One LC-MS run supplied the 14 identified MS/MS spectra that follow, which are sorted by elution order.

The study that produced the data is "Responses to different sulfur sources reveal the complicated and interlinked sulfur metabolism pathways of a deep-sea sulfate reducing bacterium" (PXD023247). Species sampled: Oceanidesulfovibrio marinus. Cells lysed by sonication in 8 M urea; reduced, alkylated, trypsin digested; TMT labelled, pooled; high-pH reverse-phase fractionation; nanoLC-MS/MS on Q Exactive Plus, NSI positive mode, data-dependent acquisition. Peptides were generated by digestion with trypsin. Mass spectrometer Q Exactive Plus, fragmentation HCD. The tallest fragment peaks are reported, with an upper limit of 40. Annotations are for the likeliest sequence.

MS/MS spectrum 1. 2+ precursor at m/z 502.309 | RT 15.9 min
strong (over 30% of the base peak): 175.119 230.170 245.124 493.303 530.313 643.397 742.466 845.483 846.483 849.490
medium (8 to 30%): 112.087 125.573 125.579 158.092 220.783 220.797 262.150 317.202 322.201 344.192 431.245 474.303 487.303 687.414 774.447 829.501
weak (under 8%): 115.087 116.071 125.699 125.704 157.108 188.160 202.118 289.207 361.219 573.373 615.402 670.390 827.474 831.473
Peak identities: 175.119 [y1 +R], 262.150 [y2 +S], 361.219 [y3 +V], 474.303 [y4 +I], 573.373 [y5 +V], 687.414 [y6 +N], 317.202 [b1 +[TMT6plex]-S], 431.245 [b2 +N], 530.313 [b3 +V], 643.397 [b4 +I], 742.466 [b5 +V], 829.501 [b6 +S], 157.108 [y1-H2O], 158.092 [y1-NH3], 245.124 [y2-NH3], 344.192 [y3-NH3], 670.390 [y6-NH3], 289.207 [a1], 615.402 [a4], 493.303 [precursor-H2O 2+], 112.087 [imm(R-NH3)], 230.170 [whole tag]
Matches:
- [TMT6plex]-SNVIVSR (99%)
PTMs: a TMT 6/10/11-plex tag on the N-terminus
Calculated monoisotopic mass: 1002.6025 Da
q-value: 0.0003
Order taken from the database: none

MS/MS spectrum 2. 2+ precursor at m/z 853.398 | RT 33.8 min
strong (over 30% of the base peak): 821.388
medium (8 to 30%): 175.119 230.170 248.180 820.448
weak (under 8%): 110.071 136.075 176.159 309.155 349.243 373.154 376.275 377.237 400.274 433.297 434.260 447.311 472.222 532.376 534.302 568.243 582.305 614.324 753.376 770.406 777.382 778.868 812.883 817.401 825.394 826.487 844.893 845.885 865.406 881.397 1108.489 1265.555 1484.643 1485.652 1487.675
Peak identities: 175.119 [y1 +R], 582.305 [y4 +YLM], 825.394 [y6 +NE], 377.237 [b1 +[TMT6plex]-F], 434.260 [b2 +G], 881.397 [b6], 1265.555 [y11-CH4SO], 817.401 [b6-CH4SO], 349.243 [a1], 136.075 [imm(Y)], 230.170 [whole tag]
Matches:
- [TMT6plex]-FGM[Oxidation]QGDNEYLMR (85%)
PTMs: a TMT 6/10/11-plex tag on the N-terminus and oxidation on M3
Calculated monoisotopic mass: 1704.7803 Da
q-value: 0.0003
Order taken from the database: M3-D6, N7-E8, Y9-M11

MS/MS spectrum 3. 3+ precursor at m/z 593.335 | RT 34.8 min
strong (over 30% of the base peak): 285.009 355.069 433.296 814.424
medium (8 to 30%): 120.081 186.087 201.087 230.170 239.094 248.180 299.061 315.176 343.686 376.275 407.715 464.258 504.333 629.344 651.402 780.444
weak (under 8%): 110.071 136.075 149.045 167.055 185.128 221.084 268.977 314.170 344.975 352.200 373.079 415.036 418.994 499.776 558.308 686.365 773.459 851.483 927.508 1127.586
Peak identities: 376.275 [y1 +K[TMT6plex]], 433.296 [y2 +G], 504.333 [y3 +A], 651.402 [y4 +F], 780.444 [y5 +E], 851.483 [y6 +A], 558.308 [b3 +[TMT6plex]-AEQ], 629.344 [b4 +A], 686.365 [b5 +G], 814.424 [b6 +Q], 927.508 [b7 +I], 1127.586 [b9 +AE], 185.128 [internal IA], 186.087 [internal GQ], 201.087 [internal AE], 314.170 [internal IAE], 120.081 [imm(F)], 230.170 [whole tag]
Matches:
- [TMT6plex]-AEQAGQIAEFAGK[TMT6plex] (99%)
PTMs: a TMT 6/10/11-plex tag on the N-terminus and a TMT 6/10/11-plex tag on K13
Calculated monoisotopic mass: 1776.9776 Da
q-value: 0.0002
Order taken from the database: A1-Q3

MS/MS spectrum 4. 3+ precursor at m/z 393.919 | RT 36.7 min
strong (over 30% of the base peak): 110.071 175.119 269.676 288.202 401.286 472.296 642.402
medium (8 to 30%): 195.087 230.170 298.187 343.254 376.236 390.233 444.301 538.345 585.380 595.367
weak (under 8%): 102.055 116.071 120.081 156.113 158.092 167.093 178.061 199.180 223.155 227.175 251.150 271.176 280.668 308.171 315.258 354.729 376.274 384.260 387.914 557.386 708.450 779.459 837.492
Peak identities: 175.119 [y1 +R], 288.202 [y2 +L], 401.286 [y3 +I], 538.345 [y4 +H], 269.676 [y4 2+], 595.367 [y5 +G], 298.187 [y5 2+], 708.450 [y6 +L], 354.729 [y6 2+], 837.492 [y7 +E], 343.254 [b1 +[TMT6plex]-L], 472.296 [b2 +E], 585.380 [b3 +L], 642.402 [b4 +G], 779.459 [b5 +H], 390.233 [b5 2+], 158.092 [y1-NH3], 271.176 [y2-NH3], 384.260 [y3-NH3], 315.258 [a1], 444.301 [a2], 557.386 [a3], 387.914 [precursor-H2O 3+], 167.093 [internal GH-CO], 195.087 [internal GH], 199.180 [internal IL-CO], 223.155 [internal HI-CO], 227.175 [internal IL], 251.150 [internal HI], 308.171 [internal LGH], 102.055 [imm(E)], 110.071 [imm(H)], 230.170 [whole tag]
Matches:
- [TMT6plex]-LELGHILR (99%)
PTMs: a TMT 6/10/11-plex tag on the N-terminus
Calculated monoisotopic mass: 1178.7338 Da
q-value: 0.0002
Order taken from the database: none

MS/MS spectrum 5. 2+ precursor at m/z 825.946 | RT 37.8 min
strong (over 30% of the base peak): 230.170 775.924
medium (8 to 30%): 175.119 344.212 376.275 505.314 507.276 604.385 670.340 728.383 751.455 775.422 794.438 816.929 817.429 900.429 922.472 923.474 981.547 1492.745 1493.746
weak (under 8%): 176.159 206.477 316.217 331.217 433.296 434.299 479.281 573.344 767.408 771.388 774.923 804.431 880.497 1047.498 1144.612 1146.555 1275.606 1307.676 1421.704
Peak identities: 376.275 [y1 +K[TMT6plex]], 505.314 [y2 +E], 604.385 [y3 +V], 751.455 [y4 +F], 880.497 [y5 +E], 981.547 [y6 +T], 1144.612 [y7 +Y], 1307.676 [y8 +Y], 344.212 [b1 +[TMT6plex]-N], 507.276 [b2 +Y], 670.340 [b3 +Y], 771.388 [b4 +T], 900.429 [b5 +E], 1047.498 [b6 +F], 1146.555 [b7 +V], 1275.606 [b8 +E], 316.217 [a1], 479.281 [a2], 816.929 [precursor-H2O 2+], 817.429 [precursor-NH3 2+], 230.170 [whole tag]
Matches:
- [TMT6plex]-NYYTEFVEK[TMT6plex] (99%)
PTMs: a TMT 6/10/11-plex tag on the N-terminus and a TMT 6/10/11-plex tag on K9
Calculated monoisotopic mass: 1649.8707 Da
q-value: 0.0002
Order taken from the database: none

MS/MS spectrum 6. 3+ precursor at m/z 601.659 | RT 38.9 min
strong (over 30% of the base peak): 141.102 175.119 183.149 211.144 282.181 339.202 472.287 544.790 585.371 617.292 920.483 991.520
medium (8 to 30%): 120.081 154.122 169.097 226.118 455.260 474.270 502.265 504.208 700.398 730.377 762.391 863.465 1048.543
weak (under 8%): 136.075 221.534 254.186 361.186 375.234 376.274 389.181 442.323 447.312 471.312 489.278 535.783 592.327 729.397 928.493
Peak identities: 175.119 [y1 +R], 489.278 [y4 +VNT], 762.391 [y6 +C[Carbamidomethyl]I], 471.312 [b3 +[TMT6plex]-LAG], 729.397 [b5 +EE], 928.493 [b7 +QA]
Matches:
- [TMT6plex]-LAGEEQALC[Carbamidomethyl]IVNTR (90%)
PTMs: a TMT 6/10/11-plex tag on the N-terminus and carbamidomethylation on C9
Calculated monoisotopic mass: 1801.9559 Da
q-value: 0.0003
Order taken from the database: L1-G3, Q6-A7, C9-I10, V11-T13

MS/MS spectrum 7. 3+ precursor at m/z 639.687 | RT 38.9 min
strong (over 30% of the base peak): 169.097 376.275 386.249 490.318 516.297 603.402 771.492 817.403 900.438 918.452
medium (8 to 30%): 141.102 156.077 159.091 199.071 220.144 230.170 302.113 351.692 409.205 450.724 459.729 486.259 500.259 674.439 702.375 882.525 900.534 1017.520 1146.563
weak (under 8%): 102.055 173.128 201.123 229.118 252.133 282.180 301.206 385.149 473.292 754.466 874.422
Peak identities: 376.275 [y1 +K[TMT6plex]], 490.318 [y2 +N], 603.402 [y3 +L], 674.439 [y4 +A], 771.492 [y5 +P], 386.249 [y5 2+], 900.534 [y6 +E], 301.206 [b1 +[TMT6plex]-A], 516.297 [b4 +SGA], 702.375 [b5 +W], 817.403 [b6 +D], 918.452 [b7 +T], 1017.520 [b8 +V], 1146.563 [b9 +E], 473.292 [y2-NH3], 754.466 [y5-NH3], 882.525 [y6-H2O], 900.438 [b7-H2O], 141.102 [internal PA-CO], 169.097 [internal PA], 173.128 [internal TV-CO], 201.123 [internal TV], 229.118 [internal VE], 282.180 [internal PAL], 302.113 [internal WD], 102.055 [imm(E)], 159.091 [imm(W)], 230.170 [whole tag]
Matches:
- [TMT6plex]-ASGAWDTVEPALNK[TMT6plex] (99%)
PTMs: a TMT 6/10/11-plex tag on the N-terminus and a TMT 6/10/11-plex tag on K14
Calculated monoisotopic mass: 1916.0409 Da
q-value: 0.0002
Order taken from the database: S2-A4

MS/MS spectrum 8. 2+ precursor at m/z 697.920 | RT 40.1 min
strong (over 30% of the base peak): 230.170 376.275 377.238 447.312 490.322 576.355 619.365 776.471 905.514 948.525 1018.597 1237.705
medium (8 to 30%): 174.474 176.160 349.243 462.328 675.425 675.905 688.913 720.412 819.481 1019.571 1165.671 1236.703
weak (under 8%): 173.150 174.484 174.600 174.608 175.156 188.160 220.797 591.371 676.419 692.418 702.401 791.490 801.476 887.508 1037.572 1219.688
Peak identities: 376.275 [y1 +K[TMT6plex]], 447.312 [y2 +A], 576.355 [y3 +E], 675.425 [y4 +V], 776.471 [y5 +T], 905.514 [y6 +E], 1018.597 [y7 +L], 377.238 [b1 +[TMT6plex]-F], 490.322 [b2 +L], 619.365 [b3 +E], 720.412 [b4 +T], 819.481 [b5 +V], 948.525 [b6 +E], 887.508 [y6-H2O], 702.401 [b4-H2O], 801.476 [b5-H2O], 349.243 [a1], 462.328 [a2], 591.371 [a3], 692.418 [a4], 791.490 [a5], 688.913 [precursor-H2O 2+], 230.170 [whole tag]
Matches:
- [TMT6plex]-FLETVEAK[TMT6plex] (99%)
PTMs: a TMT 6/10/11-plex tag on the N-terminus and a TMT 6/10/11-plex tag on K8
Calculated monoisotopic mass: 1393.8223 Da
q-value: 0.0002
Order taken from the database: none

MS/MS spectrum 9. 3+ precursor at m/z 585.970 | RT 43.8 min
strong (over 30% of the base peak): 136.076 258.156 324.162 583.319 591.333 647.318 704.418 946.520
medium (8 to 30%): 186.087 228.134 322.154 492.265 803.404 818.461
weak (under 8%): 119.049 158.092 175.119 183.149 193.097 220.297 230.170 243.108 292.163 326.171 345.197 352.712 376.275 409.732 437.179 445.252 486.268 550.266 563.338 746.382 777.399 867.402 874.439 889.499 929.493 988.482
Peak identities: 175.119 [y1 +R], 322.154 [y2 +M[Oxidation]], 437.179 [y3 +D], 550.266 [y4 +L], 647.318 [y5 +P], 324.162 [y5 2+], 867.402 [y7 +GY], 345.197 [b1 +[TMT6plex]-D], 492.265 [b2 +F], 591.333 [b3 +V], 704.418 [b4 +I], 818.461 [b5 +N], 889.499 [b6 +A], 946.520 [b7 +G], 158.092 [y1-NH3], 258.156 [y2-CH4SO], 486.268 [y4-CH4SO], 583.319 [y5-CH4SO], 292.163 [y5-CH4SO 2+], 746.382 [y6-CH4SO], 803.404 [y7-CH4SO], 874.439 [y8-CH4SO], 988.482 [y9-CH4SO], 929.493 [b7-NH3], 563.338 [a3], 186.087 [internal NA], 228.134 [internal IN], 243.108 [internal NAG], 326.171 [internal PLD], 136.076 [imm(Y)], 230.170 [whole tag]
Matches:
- [TMT6plex]-DFVINAGYPLDM[Oxidation]R (99%)
PTMs: a TMT 6/10/11-plex tag on the N-terminus and oxidation on M12
Calculated monoisotopic mass: 1754.8864 Da
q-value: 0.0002
Order taken from the database: none

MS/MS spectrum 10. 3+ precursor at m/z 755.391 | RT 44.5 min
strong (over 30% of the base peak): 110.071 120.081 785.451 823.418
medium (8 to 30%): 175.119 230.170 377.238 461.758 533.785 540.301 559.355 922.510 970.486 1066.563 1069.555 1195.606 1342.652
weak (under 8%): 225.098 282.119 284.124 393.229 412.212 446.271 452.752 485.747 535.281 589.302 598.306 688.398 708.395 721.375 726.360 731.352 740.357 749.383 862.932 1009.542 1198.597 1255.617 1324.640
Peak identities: 175.119 [y1 +R], 446.271 [y4 +TVA], 559.355 [y5 +I], 688.398 [y6 +E], 785.451 [y7 +P], 393.229 [y7 2+], 922.510 [y8 +H], 461.758 [y8 2+], 1009.542 [y9 +S], 1066.563 [y10 +G], 533.785 [y10 2+], 1195.606 [y11 +E], 598.306 [y11 2+], 721.375 [y13 2+ +FV], 862.932 [y16 2+ +PAD], 377.238 [b1 +[TMT6plex]-F], 540.301 [b2 +Y], 708.395 [b4 +PA], 823.418 [b5 +D], 970.486 [b6 +F], 1069.555 [b7 +V], 1198.597 [b8 +E], 1255.617 [b9 +G], 1342.652 [b10 +S], 740.357 [b11 2+ +H], 452.752 [y8-H2O 2+], 589.302 [y11-H2O 2+], 1324.640 [b10-H2O], 731.352 [b11-H2O 2+], 749.383 [precursor-H2O 3+], 225.098 [internal SH], 282.119 [internal GSH], 284.124 [internal PAD], 110.071 [imm(H)], 120.081 [imm(F)], 230.170 [whole tag]
Matches:
- [TMT6plex]-FYPADFVEGSHPEITVAR (99%)
PTMs: a TMT 6/10/11-plex tag on the N-terminus
Calculated monoisotopic mass: 2263.1476 Da
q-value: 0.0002
Order taken from the database: P3-A4, T15-A17

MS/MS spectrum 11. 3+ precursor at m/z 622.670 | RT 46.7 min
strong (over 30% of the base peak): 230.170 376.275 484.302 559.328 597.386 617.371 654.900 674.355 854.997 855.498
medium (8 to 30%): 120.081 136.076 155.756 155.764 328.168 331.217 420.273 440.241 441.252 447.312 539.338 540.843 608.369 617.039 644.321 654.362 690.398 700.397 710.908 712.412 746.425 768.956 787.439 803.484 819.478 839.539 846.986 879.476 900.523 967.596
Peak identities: 376.275 [y1 +K[TMT6plex]], 539.338 [y2 +Y], 654.362 [y3 +D], 879.476 [y5 +PQ], 440.241 [y5 2+], 700.397 [b5], 136.076 [imm(Y)], 230.170 [whole tag]
Matches:
- [TMT6plex]-GWIGGWTPQDYK[TMT6plex] (90%)
PTMs: a TMT 6/10/11-plex tag on the N-terminus and a TMT 6/10/11-plex tag on K12
Calculated monoisotopic mass: 1864.9878 Da
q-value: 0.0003
Order taken from the database: G1-G5, W6-T7, P8-Q9

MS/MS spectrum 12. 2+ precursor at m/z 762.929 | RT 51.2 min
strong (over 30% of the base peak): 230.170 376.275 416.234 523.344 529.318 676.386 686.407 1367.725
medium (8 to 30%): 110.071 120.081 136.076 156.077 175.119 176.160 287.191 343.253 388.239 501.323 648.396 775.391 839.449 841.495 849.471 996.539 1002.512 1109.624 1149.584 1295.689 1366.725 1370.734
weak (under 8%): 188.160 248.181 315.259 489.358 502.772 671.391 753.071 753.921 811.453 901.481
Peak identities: 376.275 [y1 +K[TMT6plex]], 523.344 [y2 +F], 686.407 [y3 +Y], 849.471 [y4 +Y], 996.539 [y5 +F], 1109.624 [y6 +L], 287.191 [b1 +[TMT6plex]-G], 416.234 [b2 +E], 529.318 [b3 +L], 676.386 [b4 +F], 839.449 [b5 +Y], 1002.512 [b6 +Y], 1149.584 [b7 +F], 388.239 [a2], 501.323 [a3], 811.453 [a5], 753.921 [precursor-H2O 2+], 120.081 [imm(F)], 136.076 [imm(Y)], 230.170 [whole tag]
Matches:
- [TMT6plex]-GELFYYFK[TMT6plex] (99%)
PTMs: a TMT 6/10/11-plex tag on the N-terminus and a TMT 6/10/11-plex tag on K8
Calculated monoisotopic mass: 1523.8430 Da
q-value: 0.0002
Order taken from the database: none

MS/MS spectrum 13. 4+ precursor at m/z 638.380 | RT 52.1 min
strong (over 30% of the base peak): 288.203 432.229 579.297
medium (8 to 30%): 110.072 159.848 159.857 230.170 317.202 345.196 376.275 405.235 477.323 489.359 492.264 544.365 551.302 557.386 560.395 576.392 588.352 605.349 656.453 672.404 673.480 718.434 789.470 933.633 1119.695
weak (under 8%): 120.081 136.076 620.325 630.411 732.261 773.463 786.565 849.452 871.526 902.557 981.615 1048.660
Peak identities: 288.203 [y2 +LR], 672.404 [y6], 405.235 [y7 2+ +H], 557.386 [b3 +[TMT6plex]-TII], 656.453 [b4 +V], 981.615 [b7 +PLD], 588.352 [b9 2+ +HG], 773.463 [b13 2+], 871.526 [b15 2+ +PV], 110.072 [imm(H)], 230.170 [whole tag]
Matches:
- [TMT6plex]-TIIVPLDHGISIGPVHGLVDLR (90%)
PTMs: a TMT 6/10/11-plex tag on the N-terminus
Calculated monoisotopic mass: 2549.4896 Da
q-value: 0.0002
Order taken from the database: T1-I3, P5-D7, H8-G9, I10-G13, P14-V15, G17-D20, L21-R22

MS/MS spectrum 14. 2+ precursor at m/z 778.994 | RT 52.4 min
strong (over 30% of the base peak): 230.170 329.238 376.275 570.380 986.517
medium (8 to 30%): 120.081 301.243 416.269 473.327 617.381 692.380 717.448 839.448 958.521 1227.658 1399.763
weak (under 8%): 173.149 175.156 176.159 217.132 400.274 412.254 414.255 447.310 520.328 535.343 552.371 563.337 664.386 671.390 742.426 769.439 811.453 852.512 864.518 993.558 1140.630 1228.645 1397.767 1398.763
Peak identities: 376.275 [y1 +K[TMT6plex]], 447.310 [y2 +A], 329.238 [b1 +[TMT6plex]-V], 400.274 [b2 +A], 671.390 [b5 +AAE], 742.426 [b6 +A], 301.243 [a1], 230.170 [whole tag]
Matches:
- [TMT6plex]-VAAAEALAALAK[TMT6plex] (99%)
PTMs: a TMT 6/10/11-plex tag on the N-terminus and a TMT 6/10/11-plex tag on K12
Calculated monoisotopic mass: 1555.9703 Da
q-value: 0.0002
Order taken from the database: A3-E5, L7-L10